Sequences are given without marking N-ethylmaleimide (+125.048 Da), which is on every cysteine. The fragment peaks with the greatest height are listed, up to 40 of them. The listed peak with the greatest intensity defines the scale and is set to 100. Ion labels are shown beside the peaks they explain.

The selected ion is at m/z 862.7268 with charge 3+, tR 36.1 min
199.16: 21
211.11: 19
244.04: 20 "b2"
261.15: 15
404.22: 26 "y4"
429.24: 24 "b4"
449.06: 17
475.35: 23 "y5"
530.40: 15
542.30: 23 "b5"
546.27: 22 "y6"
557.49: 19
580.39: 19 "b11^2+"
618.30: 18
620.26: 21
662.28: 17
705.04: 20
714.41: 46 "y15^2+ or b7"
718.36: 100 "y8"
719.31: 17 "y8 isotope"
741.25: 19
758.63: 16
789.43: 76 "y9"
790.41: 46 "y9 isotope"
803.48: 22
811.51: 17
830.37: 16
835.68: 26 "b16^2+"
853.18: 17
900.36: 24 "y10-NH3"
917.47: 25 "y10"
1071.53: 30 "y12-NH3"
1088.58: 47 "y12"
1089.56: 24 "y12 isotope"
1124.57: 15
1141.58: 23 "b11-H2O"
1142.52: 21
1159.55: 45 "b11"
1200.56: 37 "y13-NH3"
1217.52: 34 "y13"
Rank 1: NEGQLN[Deamidated]GETNTPIEGNQAGDAAASAR (50%) / NEGQLNGETN[Deamidated]TPIEGNQAGDAAASAR (45%)
Localization is not certain.
From protein: Protein SON (SON, P18583)

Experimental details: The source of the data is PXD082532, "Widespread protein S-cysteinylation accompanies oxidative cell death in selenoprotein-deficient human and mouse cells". Organisms in this study: Homo sapiens and Mus musculus. Recorded for this sample: extract: in-gel tryptic digest. Enzymatic digestion was performed using trypsin. Spectra were recorded on Orbitrap Fusion Lumos using HCD fragmentation. Fragments were measured at unit resolution, so match them within 0.5 m/z.